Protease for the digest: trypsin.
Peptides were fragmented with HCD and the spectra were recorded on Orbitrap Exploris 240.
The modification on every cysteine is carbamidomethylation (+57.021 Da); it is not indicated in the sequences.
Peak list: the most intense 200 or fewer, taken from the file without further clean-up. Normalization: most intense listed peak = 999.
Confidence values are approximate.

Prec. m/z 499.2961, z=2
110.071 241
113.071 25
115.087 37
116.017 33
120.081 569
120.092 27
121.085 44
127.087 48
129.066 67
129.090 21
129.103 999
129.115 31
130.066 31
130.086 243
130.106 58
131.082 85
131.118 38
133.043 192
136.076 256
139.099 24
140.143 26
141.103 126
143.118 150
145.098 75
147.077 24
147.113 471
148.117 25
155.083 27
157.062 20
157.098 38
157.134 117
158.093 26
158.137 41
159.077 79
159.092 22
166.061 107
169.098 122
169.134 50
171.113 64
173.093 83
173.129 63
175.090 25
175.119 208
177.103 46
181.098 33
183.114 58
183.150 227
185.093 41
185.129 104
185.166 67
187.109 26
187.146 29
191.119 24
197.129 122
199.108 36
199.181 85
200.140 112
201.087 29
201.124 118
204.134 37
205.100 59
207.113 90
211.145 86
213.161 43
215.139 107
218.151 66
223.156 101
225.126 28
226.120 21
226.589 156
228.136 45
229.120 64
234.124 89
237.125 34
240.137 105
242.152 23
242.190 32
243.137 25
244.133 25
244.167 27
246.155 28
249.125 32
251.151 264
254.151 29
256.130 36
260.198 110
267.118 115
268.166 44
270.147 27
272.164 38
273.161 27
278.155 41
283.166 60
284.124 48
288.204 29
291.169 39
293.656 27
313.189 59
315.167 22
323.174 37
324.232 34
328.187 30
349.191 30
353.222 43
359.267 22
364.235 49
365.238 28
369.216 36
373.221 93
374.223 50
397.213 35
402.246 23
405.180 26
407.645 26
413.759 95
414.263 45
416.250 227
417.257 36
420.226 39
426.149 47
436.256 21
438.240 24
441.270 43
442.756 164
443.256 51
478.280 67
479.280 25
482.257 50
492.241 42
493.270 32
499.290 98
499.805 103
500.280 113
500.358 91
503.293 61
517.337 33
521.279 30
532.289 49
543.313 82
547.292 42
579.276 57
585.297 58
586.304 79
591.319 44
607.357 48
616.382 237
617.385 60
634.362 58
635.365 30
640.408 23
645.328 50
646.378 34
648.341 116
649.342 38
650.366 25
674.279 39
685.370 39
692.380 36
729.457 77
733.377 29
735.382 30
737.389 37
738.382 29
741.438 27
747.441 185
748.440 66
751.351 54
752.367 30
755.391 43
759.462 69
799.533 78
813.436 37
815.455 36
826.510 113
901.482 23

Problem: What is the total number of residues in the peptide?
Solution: A total of 9 residues.

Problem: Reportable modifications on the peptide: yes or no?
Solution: No, there is none to report.

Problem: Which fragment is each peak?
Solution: 147.113 y1 +K, 278.155 y2 +M, 349.191 y3 +A, 420.226 y4 +A, 521.279 y5 +T, 634.362 y6 +L, 747.441 y7 +L, 442.756 y8++ +H, 251.151 b2 +LH, 364.235 b3 +L, 129.103 y1-H2O, 130.086 y1-NH3, 223.156 a2, 110.071 immonium H, 148.117 y1 isotope, 443.256 y8++ isotope, 635.365 y6 isotope, 748.440 y7 isotope

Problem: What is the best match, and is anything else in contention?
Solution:
#1 LHLLTAAMK (confidence 0.99)
Likely interfering peptide: AKDIVIVLK/2 at m/z 499.83, with 200.140 b2, 260.198 y2, 315.167 b3, 359.267 y3, 640.408 b6, 799.533 y7